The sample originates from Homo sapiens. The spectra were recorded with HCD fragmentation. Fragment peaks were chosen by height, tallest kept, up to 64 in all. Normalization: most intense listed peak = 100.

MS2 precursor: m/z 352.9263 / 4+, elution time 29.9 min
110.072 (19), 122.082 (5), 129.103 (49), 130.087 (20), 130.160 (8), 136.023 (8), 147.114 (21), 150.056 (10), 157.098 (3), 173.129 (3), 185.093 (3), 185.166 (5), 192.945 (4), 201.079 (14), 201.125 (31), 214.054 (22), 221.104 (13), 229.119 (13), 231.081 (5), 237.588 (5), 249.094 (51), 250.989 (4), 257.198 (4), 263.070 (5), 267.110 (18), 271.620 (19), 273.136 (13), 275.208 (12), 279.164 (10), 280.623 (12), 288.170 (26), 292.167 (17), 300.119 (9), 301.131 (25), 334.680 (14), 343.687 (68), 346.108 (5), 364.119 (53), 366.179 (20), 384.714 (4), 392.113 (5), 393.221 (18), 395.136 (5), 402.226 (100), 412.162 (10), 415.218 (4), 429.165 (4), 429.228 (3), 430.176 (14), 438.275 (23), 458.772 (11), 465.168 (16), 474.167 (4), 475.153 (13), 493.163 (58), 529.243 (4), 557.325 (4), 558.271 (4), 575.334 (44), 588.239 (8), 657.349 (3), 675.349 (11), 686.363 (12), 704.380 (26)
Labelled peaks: [(147.11, "y1 +K"), (275.21, "y2 +K"), (438.28, "y3 +Y"), (575.33, "y4 +H"), (288.17, "y4++"), (704.38, "y5 +E"), (402.23, "y6++ +V"), (458.77, "y7++ +L"), (249.09, "b2 +TM(+15.99)"), (364.12, "b3 +D"), (493.16, "b4 +E"), (129.10, "y1-H2O"), (130.09, "y1-NH3"), (257.20, "y2-H2O"), (557.33, "y4-H2O"), (686.36, "y5-H2O"), (343.69, "y5-H2O++"), (393.22, "y6-H2O++"), (185.09, "b2-CH4SO"), (231.08, "b2-H2O"), (300.12, "b3-CH4SO"), (346.11, "b3-H2O"), (429.17, "b4-CH4SO"), (475.15, "b4-H2O"), (588.24, "b5-H2O"), (465.17, "a4"), (201.13, "internal VE-CO"), (229.12, "internal VE"), (263.07, "internal M(+15.99)D"), (267.11, "internal EH"), (273.14, "internal HY-CO"), (292.17, "internal YK"), (301.13, "internal HY"), (366.18, "internal VEH"), (392.11, "internal M(+15.99)DE"), (412.16, "internal EHY-H2O"), (429.23, "internal HYK"), (430.18, "internal EHY"), (529.24, "internal VEHY"), (558.27, "internal EHYK"), (110.07, "H immonium")]
Peptide call: TM(+15.99)DELVEHYKK (very high)
PTMs: oxidation on M2
Elemental formula: C61H97N15O21S
Intensity explained: 82%
Bonds covered: 9 of 10
Protein match: Cytoplasmic protein NCK2 (NCK2, O43639)
Position in protein: 351-361
Species: Homo sapiens
Neutral mass: 1407.676 Da
Order not shown by the fragments: T1-M2